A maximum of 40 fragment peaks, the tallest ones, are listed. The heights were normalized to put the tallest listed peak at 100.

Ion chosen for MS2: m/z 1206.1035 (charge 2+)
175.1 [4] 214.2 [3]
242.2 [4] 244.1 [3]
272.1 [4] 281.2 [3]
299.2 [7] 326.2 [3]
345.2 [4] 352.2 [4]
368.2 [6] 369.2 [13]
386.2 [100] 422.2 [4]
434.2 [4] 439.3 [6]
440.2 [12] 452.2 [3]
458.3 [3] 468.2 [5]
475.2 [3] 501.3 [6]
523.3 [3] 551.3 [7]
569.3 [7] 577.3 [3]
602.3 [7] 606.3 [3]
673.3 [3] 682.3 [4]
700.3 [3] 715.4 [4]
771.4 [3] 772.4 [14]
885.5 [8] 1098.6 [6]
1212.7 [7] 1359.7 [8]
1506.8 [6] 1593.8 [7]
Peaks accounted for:
m/z 386.2: y3+
m/z 772.4: y7+
m/z 369.2: y3-NH3+
m/z 885.5: y8+
m/z 1359.7: y12+
m/z 1212.7: y11+
m/z 1593.8: y14+
m/z 299.2: b3+
m/z 569.3: b5-NH3+
m/z 602.3: y5+
m/z 368.2: y3-H2O+
m/z 1506.8: y13+
m/z 1098.6: y10+
m/z 501.3: y4+
m/z 468.2: b4-NH3+
m/z 242.2: b2+
m/z 272.1: y2-NH3+
m/z 715.4: y6+
m/z 175.1: y1+
m/z 700.3: b6-NH3+
m/z 281.2: b3-H2O+
m/z 214.2: a2+
Peptide matches:
- QLGWTMTSFFNNVIGITDPNR: 0.99
Mods: none; Mass error: +7.7 ppm; Explained intensity: 76%; Cleavages seen: 14 of 20; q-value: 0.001; Protein match: Ependymin-2-like (LOC115590600, A0A671U283); Protein positions: 167-187; Residues the ladder does not order: Q1-L2, W4-T7, N12-V13, P19-N20

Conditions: Origin (species): Sparus aurata. Digestion: trypsin. Spectrometer: Q-Tof Ultima. Fragments were measured at unit resolution, so match them within 0.5 m/z.